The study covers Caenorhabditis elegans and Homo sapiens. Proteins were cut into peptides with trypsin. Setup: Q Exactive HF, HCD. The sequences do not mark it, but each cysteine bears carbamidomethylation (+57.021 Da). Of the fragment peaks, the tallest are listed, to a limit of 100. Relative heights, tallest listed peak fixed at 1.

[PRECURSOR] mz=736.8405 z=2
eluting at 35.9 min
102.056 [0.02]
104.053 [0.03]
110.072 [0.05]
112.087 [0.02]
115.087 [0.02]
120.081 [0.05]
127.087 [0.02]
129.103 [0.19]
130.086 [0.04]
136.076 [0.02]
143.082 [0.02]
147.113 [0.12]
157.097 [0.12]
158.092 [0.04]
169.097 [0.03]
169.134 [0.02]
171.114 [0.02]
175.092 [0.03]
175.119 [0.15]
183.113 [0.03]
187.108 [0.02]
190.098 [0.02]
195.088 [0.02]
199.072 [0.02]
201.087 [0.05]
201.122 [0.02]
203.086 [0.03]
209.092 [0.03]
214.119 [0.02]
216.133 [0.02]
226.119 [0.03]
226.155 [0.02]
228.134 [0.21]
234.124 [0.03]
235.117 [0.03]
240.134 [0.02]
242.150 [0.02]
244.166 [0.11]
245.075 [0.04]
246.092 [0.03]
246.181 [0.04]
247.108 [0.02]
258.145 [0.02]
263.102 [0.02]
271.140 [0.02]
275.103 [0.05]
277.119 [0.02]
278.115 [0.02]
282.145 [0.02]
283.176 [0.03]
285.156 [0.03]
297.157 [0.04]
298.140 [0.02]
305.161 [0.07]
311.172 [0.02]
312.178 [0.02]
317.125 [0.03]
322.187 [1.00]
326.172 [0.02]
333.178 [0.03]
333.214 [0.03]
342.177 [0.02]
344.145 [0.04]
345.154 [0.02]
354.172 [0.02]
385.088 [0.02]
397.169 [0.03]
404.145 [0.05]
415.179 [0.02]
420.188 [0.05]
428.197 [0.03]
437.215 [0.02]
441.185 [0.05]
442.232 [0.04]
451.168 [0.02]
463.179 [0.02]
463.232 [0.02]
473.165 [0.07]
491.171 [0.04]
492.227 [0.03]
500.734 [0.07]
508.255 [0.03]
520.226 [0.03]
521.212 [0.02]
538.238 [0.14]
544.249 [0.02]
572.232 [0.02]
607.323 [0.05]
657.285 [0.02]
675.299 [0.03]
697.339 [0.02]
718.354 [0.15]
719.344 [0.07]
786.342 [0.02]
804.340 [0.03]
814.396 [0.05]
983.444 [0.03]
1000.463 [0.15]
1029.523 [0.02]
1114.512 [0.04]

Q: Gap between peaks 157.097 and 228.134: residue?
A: They sit 71.037 apart, and that matches alanine (A) (residue mass 71.037).

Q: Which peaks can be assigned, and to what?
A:
| m/z | ion |
|---|---|
| 441.185 | y5 |
| 538.238 | y6 +P |
| 675.299 | y7 +H |
| 804.340 | y8 +E |
| 1000.463 | y10 +PV |
| 500.734 | y10^2 |
| 1114.512 | y11 +N |
| 157.097 | b2 +GV |
| 228.134 | b3 +A |
| 521.212 | y6-NH3 |
| 983.444 | y10-NH3 |
| 129.103 | a2 |
| 311.172 | internal-NPV |
| 326.172 | internal-PVE |
| 463.232 | internal-PVEH |
| 697.339 | internal-PVEHPH |
| 102.056 | E immonium |
| 104.053 | M immonium |
| 110.072 | H immonium |

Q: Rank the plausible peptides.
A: GVAMNPVEHPHGGGN
Confidence: 99%